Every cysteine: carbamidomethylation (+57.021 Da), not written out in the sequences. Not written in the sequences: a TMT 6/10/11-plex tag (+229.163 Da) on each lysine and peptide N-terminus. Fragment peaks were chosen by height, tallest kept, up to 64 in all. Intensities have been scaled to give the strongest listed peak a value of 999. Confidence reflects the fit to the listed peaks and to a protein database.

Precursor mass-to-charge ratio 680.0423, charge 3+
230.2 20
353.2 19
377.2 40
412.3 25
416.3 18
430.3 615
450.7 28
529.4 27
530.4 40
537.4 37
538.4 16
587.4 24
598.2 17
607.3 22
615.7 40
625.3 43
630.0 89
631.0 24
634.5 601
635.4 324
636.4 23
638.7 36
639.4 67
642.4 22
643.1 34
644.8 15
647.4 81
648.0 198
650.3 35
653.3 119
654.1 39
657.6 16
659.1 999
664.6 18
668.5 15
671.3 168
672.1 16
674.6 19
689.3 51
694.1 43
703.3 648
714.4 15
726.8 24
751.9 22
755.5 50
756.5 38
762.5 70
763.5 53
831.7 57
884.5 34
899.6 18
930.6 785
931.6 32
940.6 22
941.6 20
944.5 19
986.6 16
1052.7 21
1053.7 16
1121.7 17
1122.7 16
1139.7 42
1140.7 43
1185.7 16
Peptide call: M[Oxidation]PLPAPSLSHQPPPAPR, 0.99
Chemical formula: C89[13C]4H149N24[15N]O24S
Theoretical neutral mass: 2037.1033 Da
Bond coverage: 8 of 16
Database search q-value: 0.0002
From protein: YLP motif-containing protein 1 (YLPM1, P49750)
Position in protein: 1793-1809
Protein's organism: Homo sapiens
Order not fixed by the main ion series: P2-L3, P4-A5, P6-L8, P13-R17
Peaks accounted for:
| m/z | ion |
|---|---|
| 377.2 | b1 |
| 537.4 | y5 |
| 538.4 | y5 isotope |
| 587.4 | b3 |
| 630.0 | b10-H2O^2 |
| 634.5 | y6 |
| 635.4 | y6 isotope |
| 642.4 | y12^2 |
| 703.3 | b11^2 |
| 755.5 | b5 |
| 762.5 | y7 |
| 1052.7 | b8 |
| 1053.7 | b8 isotope |
| 1139.7 | b9 |

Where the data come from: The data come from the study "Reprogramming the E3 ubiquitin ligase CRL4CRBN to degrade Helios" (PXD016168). The sample under study is from Homo sapiens. The sample: run type: fraction series; strain: Jurkat; material: cells; health: T-cell acute lymphoblastic leukemia cell line; time: 4 hours; tmt channels: vehicle (DMSO) x3, ALV1 1 µM, ALV2 1 µM; fraction: 17. Digestion was done with trypsin. The spectra come from Orbitrap Fusion Lumos, and fragmentation was by CID. Fragment tolerance: 0.5 m/z.